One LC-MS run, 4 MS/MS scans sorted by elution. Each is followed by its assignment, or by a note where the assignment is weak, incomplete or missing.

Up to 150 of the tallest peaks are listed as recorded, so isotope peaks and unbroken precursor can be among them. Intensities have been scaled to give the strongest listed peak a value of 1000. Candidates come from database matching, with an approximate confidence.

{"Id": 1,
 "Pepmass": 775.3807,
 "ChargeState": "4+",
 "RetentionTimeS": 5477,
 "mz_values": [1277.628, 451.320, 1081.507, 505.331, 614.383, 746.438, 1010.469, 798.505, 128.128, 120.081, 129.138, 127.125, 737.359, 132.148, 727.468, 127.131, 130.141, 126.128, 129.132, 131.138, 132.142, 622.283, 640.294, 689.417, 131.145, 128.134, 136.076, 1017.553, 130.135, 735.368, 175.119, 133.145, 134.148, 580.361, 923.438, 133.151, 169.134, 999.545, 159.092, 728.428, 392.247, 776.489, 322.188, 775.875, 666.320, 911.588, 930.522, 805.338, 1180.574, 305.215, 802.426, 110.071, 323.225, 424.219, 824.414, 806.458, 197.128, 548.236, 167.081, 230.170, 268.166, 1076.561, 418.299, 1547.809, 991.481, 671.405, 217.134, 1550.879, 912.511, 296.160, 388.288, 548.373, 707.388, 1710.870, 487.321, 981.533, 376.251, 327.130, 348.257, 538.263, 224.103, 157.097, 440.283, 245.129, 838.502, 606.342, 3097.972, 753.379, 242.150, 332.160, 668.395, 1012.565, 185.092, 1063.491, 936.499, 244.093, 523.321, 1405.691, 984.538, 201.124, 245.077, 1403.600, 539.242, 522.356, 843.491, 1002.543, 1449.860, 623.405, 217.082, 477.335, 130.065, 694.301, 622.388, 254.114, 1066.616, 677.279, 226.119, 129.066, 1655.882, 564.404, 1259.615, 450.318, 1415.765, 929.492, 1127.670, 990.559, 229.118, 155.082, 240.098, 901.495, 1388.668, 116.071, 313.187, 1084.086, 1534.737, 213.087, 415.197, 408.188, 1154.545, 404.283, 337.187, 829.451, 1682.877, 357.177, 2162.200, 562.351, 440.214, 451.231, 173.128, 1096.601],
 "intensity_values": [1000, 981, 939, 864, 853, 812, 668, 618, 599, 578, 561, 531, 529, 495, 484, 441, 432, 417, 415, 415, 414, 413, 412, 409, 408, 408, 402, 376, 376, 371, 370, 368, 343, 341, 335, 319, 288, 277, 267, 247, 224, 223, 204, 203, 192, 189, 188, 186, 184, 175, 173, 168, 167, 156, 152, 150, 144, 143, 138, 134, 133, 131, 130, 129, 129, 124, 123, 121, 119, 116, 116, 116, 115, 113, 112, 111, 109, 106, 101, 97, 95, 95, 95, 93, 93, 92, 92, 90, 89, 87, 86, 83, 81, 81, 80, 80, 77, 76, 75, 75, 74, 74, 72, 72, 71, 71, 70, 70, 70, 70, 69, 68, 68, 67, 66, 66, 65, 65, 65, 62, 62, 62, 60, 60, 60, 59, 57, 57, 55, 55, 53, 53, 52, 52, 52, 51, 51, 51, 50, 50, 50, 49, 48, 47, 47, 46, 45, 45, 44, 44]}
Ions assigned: 175.119 is y1, 451.231 is y3, 226.119 is y3^2, 538.263 is y4, 666.320 is y5, 737.359 is y6, 923.438 is y7, 1010.469 is y8, 1081.507 is y9, 1180.574 is y10, 1277.628 is y11, 1405.691 is y12, 1534.737 is y13, 392.247 is b1, 505.331 is b2, 689.417 is b4, 746.438 is b5, 843.491 is b6, 930.522 is b7, 1017.553 is b8, 1063.491 is y9-18, 1259.615 is y11-18, 1388.668 is y12-17, 487.321 is b2-18, 671.405 is b4-18, 728.428 is b5-18, 912.511 is b7-18, 999.545 is b8-18, 1096.601 is b9-18, 477.335 is a2, 155.082 is internal-GP, 157.097 is internal-PS-28, 167.081 is internal-PS-18, 169.134 is internal-PV-28, 185.092 is internal-PS, 197.128 is internal-PV, 217.082 is internal-TD, 217.134 is internal-PF-28, 245.077 is internal-DE, 245.129 is internal-PF, 268.166 is internal-PVA, 332.160 is internal-SPF, 548.236 is internal-PFSTD, 677.279 is internal-PFSTDE, 120.081 is immonium F, 159.092 is immonium W, 305.215 is cleaved tag, 126.128 is reporter ion, 127.125 is reporter ion, 127.131 is reporter ion, 128.128 is reporter ion, 128.134 is reporter ion, 129.132 is reporter ion, 129.138 is reporter ion, 130.135 is reporter ion, 130.141 is reporter ion, 131.138 is reporter ion, 131.145 is reporter ion, 132.142 is reporter ion, 132.148 is reporter ion, 133.145 is reporter ion, 133.151 is reporter ion, 134.148 is reporter ion
Likeliest peptide: (tmtpro)-SLPSGPSSPFSTDEQPVASWAQSFER 99%

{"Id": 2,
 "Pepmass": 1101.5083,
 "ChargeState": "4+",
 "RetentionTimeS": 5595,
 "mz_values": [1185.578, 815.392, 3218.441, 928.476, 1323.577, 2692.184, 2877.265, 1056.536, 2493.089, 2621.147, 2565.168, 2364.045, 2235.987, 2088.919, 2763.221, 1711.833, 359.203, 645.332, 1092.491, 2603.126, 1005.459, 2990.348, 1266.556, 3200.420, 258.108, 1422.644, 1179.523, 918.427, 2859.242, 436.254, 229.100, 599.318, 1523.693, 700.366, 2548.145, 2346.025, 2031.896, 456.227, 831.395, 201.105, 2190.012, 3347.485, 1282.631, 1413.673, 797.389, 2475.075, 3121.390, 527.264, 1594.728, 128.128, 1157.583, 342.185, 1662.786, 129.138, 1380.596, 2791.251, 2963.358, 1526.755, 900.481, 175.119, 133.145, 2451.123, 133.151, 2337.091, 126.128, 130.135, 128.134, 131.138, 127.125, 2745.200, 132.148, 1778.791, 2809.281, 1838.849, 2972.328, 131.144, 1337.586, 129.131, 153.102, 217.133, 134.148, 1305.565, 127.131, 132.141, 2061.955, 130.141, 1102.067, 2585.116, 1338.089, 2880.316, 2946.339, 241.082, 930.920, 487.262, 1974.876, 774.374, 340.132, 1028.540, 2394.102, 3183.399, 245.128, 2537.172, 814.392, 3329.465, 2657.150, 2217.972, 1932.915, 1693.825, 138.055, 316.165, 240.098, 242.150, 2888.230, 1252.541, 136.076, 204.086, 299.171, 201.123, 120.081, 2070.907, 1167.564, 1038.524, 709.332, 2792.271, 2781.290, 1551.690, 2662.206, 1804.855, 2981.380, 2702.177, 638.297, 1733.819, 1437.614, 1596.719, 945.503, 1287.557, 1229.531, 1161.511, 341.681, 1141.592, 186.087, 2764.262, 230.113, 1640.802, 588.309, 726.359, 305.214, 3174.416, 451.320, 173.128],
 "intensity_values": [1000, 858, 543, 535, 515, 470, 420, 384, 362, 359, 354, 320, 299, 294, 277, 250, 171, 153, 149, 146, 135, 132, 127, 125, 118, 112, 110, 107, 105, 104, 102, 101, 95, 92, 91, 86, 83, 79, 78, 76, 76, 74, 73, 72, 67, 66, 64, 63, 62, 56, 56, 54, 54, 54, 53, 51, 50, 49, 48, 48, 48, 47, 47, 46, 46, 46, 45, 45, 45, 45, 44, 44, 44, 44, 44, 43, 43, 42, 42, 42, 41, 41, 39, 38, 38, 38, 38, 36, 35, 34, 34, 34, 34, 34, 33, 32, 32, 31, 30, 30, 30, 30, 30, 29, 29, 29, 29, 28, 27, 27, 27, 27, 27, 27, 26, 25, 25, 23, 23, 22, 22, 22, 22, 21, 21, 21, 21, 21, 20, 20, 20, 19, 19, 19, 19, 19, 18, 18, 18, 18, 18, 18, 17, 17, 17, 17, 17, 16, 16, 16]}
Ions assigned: 175.119 is y1, 359.203 is y3, 487.262 is y4, 588.309 is y5, 645.332 is y6, 774.374 is y7, 831.395 is y8, 918.427 is y9, 1005.459 is y10, 1092.491 is y11, 1179.523 is y12, 1266.556 is y13, 1323.577 is y14, 1422.644 is y15, 1523.693 is y16, 1594.728 is y17, 1838.849 is y19, 2493.089 is y25, 2621.147 is y26, 2692.184 is y27, 2763.221 is y28, 2877.265 is y29, 2990.348 is y30, 3121.390 is y31, 3218.441 is y32, 3347.485 is y33, 436.254 is b1, 599.318 is b2, 700.366 is b3, 815.392 is b4, 928.476 is b5, 1056.536 is b6, 1185.578 is b7, 1282.631 is b8, 1413.673 is b9, 1526.755 is b10, 1640.802 is b11, 1711.833 is b12, 2061.955 is b15, 2190.012 is b16, 2337.091 is b17, 2394.102 is b18, 2451.123 is b19, 2565.168 is b20, 2662.206 is b21, 2809.281 is b22, 2880.316 is b23, 2981.380 is b24, 1161.511 is y12-18, 1305.565 is y14-18, 2475.075 is y25-18, 2603.126 is y26-18, 1337.586 is y27-18^2, 2745.200 is y28-18, 2859.242 is y29-18, 2972.328 is y30-18, 3200.420 is y32-18, 3329.465 is y33-18, 797.389 is b4-18, 1038.524 is b6-18, 1167.564 is b7-18, 1693.825 is b12-18, 2548.145 is b20-17, 2963.358 is b24-18, 900.481 is a5, 1028.540 is a6, 1157.583 is a7, 2537.172 is a20, 2781.290 is a22, 173.128 is internal-TV-28, 186.087 is internal-NA, 201.105 is internal-PM-28, 201.123 is internal-TV, 217.133 is internal-PF-28, 229.100 is internal-PM, 230.113 is internal-TQ, 240.098 is internal-QE-18, 242.150 is internal-IQ, 245.128 is internal-PF, 258.108 is internal-QE, 299.171 is internal-LNA, 316.165 is internal-PFA, 342.185 is internal-PML, 456.227 is internal-PMLN, 527.264 is internal-PMLNA, 120.081 is immonium F, 136.076 is immonium Y, 305.214 is cleaved tag, 126.128 is reporter ion, 127.125 is reporter ion, 127.131 is reporter ion, 128.128 is reporter ion, 128.134 is reporter ion, 129.131 is reporter ion, 129.138 is reporter ion, 130.135 is reporter ion, 130.141 is reporter ion, 131.138 is reporter ion, 131.144 is reporter ion, 132.141 is reporter ion, 132.148 is reporter ion, 133.145 is reporter ion, 133.151 is reporter ion, 134.148 is reporter ion, 1338.089 is y27-18^2+i
Likeliest peptide: (tmtpro)-MYTDIQEPMLNAAQEQFGGNPFATVGSSSSSGEGTQPSR with a sodium ion in place of a proton (+21.982 Da); the site is not settled 90%

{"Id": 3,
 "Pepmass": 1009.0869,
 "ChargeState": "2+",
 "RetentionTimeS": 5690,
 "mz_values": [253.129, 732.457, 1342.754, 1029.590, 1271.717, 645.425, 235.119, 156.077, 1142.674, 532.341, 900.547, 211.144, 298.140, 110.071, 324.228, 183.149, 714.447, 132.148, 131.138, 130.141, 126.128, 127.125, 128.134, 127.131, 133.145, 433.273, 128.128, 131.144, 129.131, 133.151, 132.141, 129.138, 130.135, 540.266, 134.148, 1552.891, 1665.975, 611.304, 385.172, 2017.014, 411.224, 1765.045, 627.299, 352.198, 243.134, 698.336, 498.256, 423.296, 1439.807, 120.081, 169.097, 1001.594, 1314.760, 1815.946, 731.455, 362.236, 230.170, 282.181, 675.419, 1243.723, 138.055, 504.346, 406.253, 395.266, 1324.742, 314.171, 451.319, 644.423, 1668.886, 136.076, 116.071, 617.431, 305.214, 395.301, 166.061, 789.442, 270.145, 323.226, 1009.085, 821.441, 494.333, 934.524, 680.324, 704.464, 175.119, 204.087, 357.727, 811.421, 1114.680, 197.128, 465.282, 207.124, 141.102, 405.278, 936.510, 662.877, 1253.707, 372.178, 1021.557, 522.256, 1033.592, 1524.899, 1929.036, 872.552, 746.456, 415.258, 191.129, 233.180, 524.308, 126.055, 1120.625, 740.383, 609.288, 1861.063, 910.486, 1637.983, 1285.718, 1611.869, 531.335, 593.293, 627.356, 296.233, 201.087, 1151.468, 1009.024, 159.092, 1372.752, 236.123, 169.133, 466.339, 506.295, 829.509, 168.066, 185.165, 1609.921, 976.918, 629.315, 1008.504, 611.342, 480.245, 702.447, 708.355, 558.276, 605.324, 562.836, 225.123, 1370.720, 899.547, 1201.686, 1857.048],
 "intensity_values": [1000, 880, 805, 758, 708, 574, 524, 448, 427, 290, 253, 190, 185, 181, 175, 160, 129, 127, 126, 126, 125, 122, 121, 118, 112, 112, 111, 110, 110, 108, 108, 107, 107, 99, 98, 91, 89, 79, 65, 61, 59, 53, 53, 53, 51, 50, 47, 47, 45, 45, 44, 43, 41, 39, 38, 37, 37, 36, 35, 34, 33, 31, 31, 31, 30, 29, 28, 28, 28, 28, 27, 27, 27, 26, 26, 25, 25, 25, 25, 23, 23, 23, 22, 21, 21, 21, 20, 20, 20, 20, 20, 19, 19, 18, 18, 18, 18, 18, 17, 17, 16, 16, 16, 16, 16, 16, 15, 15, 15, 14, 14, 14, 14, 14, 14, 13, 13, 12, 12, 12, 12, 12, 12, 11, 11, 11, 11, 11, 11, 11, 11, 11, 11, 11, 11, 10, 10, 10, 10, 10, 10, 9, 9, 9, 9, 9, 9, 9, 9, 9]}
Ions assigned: 156.077 is y1, 253.129 is y2, 352.198 is y3, 465.282 is y4, 675.419 is y6, 746.456 is y7, 1285.718 is y12, 1372.752 is y13, 362.236 is b1, 433.273 is b2, 532.341 is b3, 645.425 is b4, 732.457 is b5, 829.509 is b6, 900.547 is b7, 1029.590 is b8, 1142.674 is b9, 1271.717 is b10, 1342.754 is b11, 1439.807 is b12, 1552.891 is b13, 1665.975 is b14, 1765.045 is b15, 235.119 is y2-18, 415.258 is b2-18, 714.447 is b5-18, 1253.707 is b10-18, 1324.742 is b11-18, 405.278 is a2, 504.346 is a3, 617.431 is a4, 704.464 is a5, 872.552 is a7, 1001.594 is a8, 1114.680 is a9, 1243.723 is a10, 1314.760 is a11, 1524.899 is a13, 1637.983 is a14, 1009.085 is parent^2, 141.102 is internal-PA-28, 169.097 is internal-PA, 169.133 is internal-VP-28, 183.149 is internal-PI-28, 197.128 is internal-VP, 201.087 is internal-AE, 211.144 is internal-PI, 225.123 is internal-EL-18, 243.134 is internal-EL, 282.181 is internal-API, 298.140 is internal-PAE, 314.171 is internal-AEL, 324.228 is internal-PIL, 372.178 is internal-ELE, 385.172 is internal-SPAE, 395.266 is internal-APIL, 411.224 is internal-PAEL, 423.296 is internal-PILV, 540.266 is internal-PAELE, 611.304 is internal-PAELEA, 110.071 is immonium H, 305.214 is cleaved tag, 126.128 is reporter ion, 127.125 is reporter ion, 127.131 is reporter ion, 128.128 is reporter ion, 128.134 is reporter ion, 129.131 is reporter ion, 129.138 is reporter ion, 130.135 is reporter ion, 130.141 is reporter ion, 131.138 is reporter ion, 131.144 is reporter ion, 132.141 is reporter ion, 132.148 is reporter ion, 133.145 is reporter ion, 133.151 is reporter ion, 134.148 is reporter ion, 236.123 is y2-18+i
Likeliest peptide: (tmtpro)-GAVISPAELEAPILVPH 99%

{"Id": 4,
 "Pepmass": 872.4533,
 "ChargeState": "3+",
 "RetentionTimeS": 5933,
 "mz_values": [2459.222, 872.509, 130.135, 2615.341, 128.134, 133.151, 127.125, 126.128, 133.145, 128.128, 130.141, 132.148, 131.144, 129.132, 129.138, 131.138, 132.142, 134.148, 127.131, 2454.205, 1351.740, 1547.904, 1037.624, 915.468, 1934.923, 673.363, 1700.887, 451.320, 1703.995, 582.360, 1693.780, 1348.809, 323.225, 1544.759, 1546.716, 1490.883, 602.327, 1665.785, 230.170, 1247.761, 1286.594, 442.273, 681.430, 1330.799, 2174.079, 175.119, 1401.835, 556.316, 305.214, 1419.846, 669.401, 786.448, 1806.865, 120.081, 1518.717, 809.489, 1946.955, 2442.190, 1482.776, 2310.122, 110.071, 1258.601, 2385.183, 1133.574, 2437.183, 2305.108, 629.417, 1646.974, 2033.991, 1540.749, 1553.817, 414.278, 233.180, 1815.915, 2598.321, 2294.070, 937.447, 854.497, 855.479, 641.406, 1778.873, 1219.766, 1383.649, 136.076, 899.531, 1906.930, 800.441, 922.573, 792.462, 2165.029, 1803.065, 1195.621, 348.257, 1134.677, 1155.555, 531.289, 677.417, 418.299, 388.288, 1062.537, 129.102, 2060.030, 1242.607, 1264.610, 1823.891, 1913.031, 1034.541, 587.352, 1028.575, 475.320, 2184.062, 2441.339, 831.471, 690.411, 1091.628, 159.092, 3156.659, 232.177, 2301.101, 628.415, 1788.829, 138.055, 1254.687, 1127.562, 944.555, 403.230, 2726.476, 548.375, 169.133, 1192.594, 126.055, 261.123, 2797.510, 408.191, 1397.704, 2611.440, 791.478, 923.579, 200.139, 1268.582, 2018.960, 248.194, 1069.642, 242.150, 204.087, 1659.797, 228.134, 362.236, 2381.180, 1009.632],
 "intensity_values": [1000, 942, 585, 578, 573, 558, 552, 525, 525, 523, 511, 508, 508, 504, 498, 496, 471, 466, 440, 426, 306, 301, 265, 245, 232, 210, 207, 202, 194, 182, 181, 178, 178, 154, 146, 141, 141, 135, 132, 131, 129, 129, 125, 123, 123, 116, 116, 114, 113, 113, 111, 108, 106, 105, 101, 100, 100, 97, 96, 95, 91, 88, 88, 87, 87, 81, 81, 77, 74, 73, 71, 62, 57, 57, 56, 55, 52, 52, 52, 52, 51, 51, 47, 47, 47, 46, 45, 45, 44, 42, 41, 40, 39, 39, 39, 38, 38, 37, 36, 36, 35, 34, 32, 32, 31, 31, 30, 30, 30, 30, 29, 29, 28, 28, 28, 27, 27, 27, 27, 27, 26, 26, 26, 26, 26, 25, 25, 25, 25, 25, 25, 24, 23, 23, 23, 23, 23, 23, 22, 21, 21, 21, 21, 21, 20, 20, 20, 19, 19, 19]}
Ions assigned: none
Likeliest peptide: no peptide assigned

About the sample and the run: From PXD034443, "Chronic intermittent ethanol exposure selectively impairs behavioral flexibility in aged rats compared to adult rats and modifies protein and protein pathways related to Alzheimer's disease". Source organism: Rattus norvegicus. Sample details: material: hippocampus; time: young adult (8 weeks old at start); tmt mix: ethanol gavage and water gavage rats; fraction: 24. Proteolytic enzyme: trypsin. MS instrument: Q Exactive HF.